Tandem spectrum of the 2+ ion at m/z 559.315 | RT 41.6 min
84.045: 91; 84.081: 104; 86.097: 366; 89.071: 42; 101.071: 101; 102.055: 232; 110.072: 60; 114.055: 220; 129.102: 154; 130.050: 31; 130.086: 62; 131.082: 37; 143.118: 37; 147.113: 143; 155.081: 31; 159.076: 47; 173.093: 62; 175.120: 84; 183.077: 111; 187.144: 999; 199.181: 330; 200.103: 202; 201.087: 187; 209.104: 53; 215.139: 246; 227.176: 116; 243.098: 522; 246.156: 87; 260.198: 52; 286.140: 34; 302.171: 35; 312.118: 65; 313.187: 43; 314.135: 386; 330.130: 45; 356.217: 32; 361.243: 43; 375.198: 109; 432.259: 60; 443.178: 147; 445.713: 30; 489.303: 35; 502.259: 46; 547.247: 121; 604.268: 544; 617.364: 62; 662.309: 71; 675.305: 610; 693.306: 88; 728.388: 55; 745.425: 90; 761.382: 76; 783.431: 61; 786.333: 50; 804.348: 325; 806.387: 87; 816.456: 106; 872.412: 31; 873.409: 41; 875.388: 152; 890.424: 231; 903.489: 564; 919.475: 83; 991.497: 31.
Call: TLSAQQQTLK
Confidence: very high
Close rivals: n/a
Modifications: none; Calculated mass: 1116.6139 Da; Intensity explained: 35%; Species: Mus musculus; Measured neutral mass: 1116.615 Da; Residues whose order the peaks leave open: T1-L2
Assignments: imm. Q-17 = 84.045, imm. K-17 = 84.081, imm. L/I = 86.097, imm. Q = 101.071, y1-18 = 129.102, y1-17 = 130.086, y1 = 147.113, a2 = 187.144, b2 = 215.139, y2 = 260.198, b3 = 302.171, y3 = 361.243, y4 = 489.303, y5 = 617.364, y6-17 = 728.388, y6 = 745.425, y7 = 816.456, y8 = 903.489

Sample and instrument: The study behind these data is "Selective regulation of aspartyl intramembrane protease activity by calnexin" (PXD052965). The sample originates from Mus musculus. The study characterises the in vivo interactome of the testis-specific intramembrane protease SPPL2c. SPPL2c complexes were immunoprecipitated with anti-SPPL2c beads from testis lysates of wild type and SPPL2c-deficient mice and analysed by label-free LC-MS/MS to find co-purified partners. Recorded for this sample: material: testis; treatment: immunoprecipitation with anti-SPPL2c beads; extract: 0.5% DDM lysate, on-bead tryptic digest. Proteolytic enzyme: trypsin. Instrument used: Q Exactive HF.